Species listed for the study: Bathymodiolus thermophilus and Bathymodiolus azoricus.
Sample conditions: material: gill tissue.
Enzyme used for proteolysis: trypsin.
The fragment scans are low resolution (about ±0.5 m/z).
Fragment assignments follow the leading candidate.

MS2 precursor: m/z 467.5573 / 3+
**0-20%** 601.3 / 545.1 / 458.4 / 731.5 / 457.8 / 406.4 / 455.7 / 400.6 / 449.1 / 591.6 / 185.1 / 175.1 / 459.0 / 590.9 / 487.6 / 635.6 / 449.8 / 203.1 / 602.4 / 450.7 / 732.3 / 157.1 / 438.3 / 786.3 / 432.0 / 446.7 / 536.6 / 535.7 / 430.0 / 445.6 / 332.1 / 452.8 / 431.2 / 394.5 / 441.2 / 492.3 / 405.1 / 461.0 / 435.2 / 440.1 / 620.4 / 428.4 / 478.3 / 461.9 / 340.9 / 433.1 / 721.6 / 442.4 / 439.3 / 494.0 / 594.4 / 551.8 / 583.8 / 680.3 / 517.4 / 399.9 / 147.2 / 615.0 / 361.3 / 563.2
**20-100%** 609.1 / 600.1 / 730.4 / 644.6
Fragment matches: 175.1 is y1+ +R; 405.1 is y3+ +MV; 492.3 is y4+ +S; 620.4 is y6+ +GA; 545.1 is y10++; 609.1 is y11++ +Q; 406.4 is y11+++; 644.6 is y12++ +A; 185.1 is b2+ +LA; 455.7 is b9++
Candidate peptides:
1. LAQDDHTGASMVR (confidence 0.99)
Modifications: none
Explained intensity: 36%
Backbone bonds with an ion: 7 of 12
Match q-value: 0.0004
Residues the ladder does not order: D4-T7, G8-A9, M11-V12